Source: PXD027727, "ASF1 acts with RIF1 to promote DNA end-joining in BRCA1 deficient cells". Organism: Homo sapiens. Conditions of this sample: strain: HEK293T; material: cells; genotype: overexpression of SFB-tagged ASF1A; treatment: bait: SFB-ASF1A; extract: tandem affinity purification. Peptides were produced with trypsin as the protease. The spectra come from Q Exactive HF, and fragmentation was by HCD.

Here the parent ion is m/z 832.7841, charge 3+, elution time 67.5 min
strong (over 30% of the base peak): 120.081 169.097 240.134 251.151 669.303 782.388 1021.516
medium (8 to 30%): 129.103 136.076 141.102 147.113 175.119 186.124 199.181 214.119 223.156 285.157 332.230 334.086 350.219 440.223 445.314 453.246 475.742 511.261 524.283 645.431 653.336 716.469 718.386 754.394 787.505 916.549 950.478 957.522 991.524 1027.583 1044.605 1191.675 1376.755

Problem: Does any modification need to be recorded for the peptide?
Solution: Yes; oxidation on M4.

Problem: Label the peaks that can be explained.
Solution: 120.081 = imm. F; 129.103 = y1-H2O; 141.102 = internal-PA-CO; 147.113 = y1; 169.097 = internal-PA; 186.124 = internal-GK; 214.119 = internal-VN; 223.156 = a2; 240.134 = internal-PAA; 251.151 = b2; 285.157 = internal-AVN; 332.230 = y3; 350.219 = b3; 440.223 = b8++; 445.314 = y4; 453.246 = internal-PAAVN; 475.742 = b9++; 511.261 = b10++; 524.283 = internal-PAAVNA; 645.431 = y6; 653.336 = b13++; 669.303 = b6; 716.469 = y7; 718.386 = b7-CH4SO; 754.394 = a7; 782.388 = b7; 787.505 = y8; 916.549 = y9; 950.478 = b9; 957.522 = b10-CH4SO; 1021.516 = b10; 1027.583 = y10-NH3; 1044.605 = y10; 1191.675 = y11; 1376.755 = y13

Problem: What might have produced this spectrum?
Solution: HLVM(+15.99)GDIPAAVNAFQEAASLLGKK, probability 0.99

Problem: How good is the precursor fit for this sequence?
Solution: +3.9 ppm, based on a calculated m/z of 832.7808.

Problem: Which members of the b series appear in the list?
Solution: b2, b3, b6, b7, b8, b9, b10 and b13.

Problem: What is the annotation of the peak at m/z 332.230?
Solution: The signal at m/z 332.230 is annotated y3: the last 3 residues (GKK), charge 1+.